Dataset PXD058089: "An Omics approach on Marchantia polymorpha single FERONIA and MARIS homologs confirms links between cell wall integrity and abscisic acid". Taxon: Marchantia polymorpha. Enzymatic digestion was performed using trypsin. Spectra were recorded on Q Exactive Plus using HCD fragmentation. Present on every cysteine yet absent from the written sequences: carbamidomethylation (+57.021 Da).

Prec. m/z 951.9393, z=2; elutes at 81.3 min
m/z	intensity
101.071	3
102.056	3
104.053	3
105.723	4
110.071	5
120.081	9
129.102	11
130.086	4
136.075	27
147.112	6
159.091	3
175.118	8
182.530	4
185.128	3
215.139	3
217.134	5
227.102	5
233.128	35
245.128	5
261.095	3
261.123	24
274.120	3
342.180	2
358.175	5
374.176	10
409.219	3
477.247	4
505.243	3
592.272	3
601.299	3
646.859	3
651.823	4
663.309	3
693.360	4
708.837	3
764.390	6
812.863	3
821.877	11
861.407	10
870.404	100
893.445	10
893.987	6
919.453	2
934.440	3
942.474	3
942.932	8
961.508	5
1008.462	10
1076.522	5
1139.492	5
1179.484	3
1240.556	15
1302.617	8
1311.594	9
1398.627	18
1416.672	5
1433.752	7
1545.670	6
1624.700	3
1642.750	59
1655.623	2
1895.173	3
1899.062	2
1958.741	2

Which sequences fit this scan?
1. YPPFSATMDEAGNIYAR - 99%

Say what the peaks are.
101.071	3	n/a
102.056	3	Imm-E
104.053	3	Imm-M
105.723	4	n/a
110.071	5	n/a
120.081	9	Imm-F
129.102	11	n/a
130.086	4	n/a
136.075	27	Imm-Y
147.112	6	n/a
159.091	3	n/a
175.118	8	y1
182.530	4	n/a
185.128	3	n/a
215.139	3	n/a
217.134	5	int(PF-CO)
227.102	5	n/a
233.128	35	a2
245.128	5	int(PF)
261.095	3	n/a
261.123	24	b2
274.120	3	n/a
342.180	2	int(PPF)
358.175	5	b3
374.176	10	n/a
409.219	3	y3
477.247	4	a4
505.243	3	b4
592.272	3	b5
601.299	3	int(PPFSAT)
646.859	3	n/a
651.823	4	n/a
663.309	3	b6
693.360	4	y6
708.837	3	n/a
764.390	6	n/a
812.863	3	y15-H2O²⁺
821.877	11	y15²⁺
861.407	10	y16-H2O²⁺
870.404	100	y16²⁺
893.445	10	y8
893.987	6	n/a
919.453	2	n/a
934.440	3	n/a
942.474	3	n/a
942.932	8	prec-H2O²⁺
961.508	5	n/a
1008.462	10	y9
1076.522	5	n/a
1139.492	5	n/a
1179.484	3	n/a
1240.556	15	y11
1302.617	8	n/a
1311.594	9	y12
1398.627	18	y13
1416.672	5	n/a
1433.752	7	n/a
1545.670	6	n/a
1624.700	3	n/a
1642.750	59	y15
1655.623	2	n/a
1895.173	3	n/a
1899.062	2	n/a
1958.741	2	n/a

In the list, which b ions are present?
b2, b3, b4, b5 and b6.

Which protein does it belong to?
N-acyl-aliphatic-L-amino acid amidohydrolase (AXG93_2175s1230, A0A176W631), residues 130 to 146.

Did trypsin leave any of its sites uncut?
The peptide contains none.